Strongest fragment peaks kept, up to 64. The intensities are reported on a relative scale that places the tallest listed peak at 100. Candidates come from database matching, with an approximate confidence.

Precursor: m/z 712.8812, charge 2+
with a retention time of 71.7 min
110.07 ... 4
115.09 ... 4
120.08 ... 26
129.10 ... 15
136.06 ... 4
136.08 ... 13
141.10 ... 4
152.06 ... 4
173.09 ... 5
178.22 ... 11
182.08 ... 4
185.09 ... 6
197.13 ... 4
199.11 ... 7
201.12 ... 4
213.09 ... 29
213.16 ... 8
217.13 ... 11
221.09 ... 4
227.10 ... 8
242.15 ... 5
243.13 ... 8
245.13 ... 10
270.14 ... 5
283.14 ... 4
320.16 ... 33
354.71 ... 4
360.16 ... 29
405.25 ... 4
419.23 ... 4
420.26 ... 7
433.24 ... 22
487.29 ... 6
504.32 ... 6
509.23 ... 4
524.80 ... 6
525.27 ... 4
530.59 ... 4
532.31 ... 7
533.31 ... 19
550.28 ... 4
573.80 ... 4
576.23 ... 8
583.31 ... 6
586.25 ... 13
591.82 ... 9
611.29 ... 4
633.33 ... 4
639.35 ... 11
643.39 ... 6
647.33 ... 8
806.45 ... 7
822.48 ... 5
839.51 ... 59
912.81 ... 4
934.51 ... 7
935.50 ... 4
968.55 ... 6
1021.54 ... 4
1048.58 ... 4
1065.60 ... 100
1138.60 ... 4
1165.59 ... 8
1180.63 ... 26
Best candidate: FPDPEPVRNLQL
Probability: 99%
Next best: none close
Theoretical neutral mass: 1423.7460 Da; Explained intensity: 64%; Cleavages seen: 9 of 11; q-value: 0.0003; From protein: Semaphorin-4A (SEMA4A, Q9H3S1); Residues: 463-474; Organism: Homo sapiens; Neutral mass: 1423.748 Da; Stretches of unproven order: P6-V7, N9-L10
Peak labels:
120.08 imm. F
185.09 int PD-CO
197.13 int PV
199.11 int PE-CO
213.09 int PD
217.13 a2
227.10 int PE
242.15 y2-H2O
243.13 y2-NH3
245.13 b2
360.16 b3
420.26 y7^2
487.29 y4
524.80 y9-NH3^2
533.31 y9^2
583.31 b10^2
586.25 b5
639.35 y11^2
643.39 y5
647.33 b11^2
822.48 y7-NH3
839.51 y7
968.55 y8
1048.58 y9-NH3
1065.60 y9
1165.59 b10
1180.63 y10

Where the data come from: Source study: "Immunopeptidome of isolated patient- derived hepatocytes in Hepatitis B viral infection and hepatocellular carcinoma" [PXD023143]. Origin (species): Homo sapiens. No protease step here; the peptides were measured undigested. Peptides were fragmented with HCD and the spectra were recorded on Orbitrap Fusion Lumos.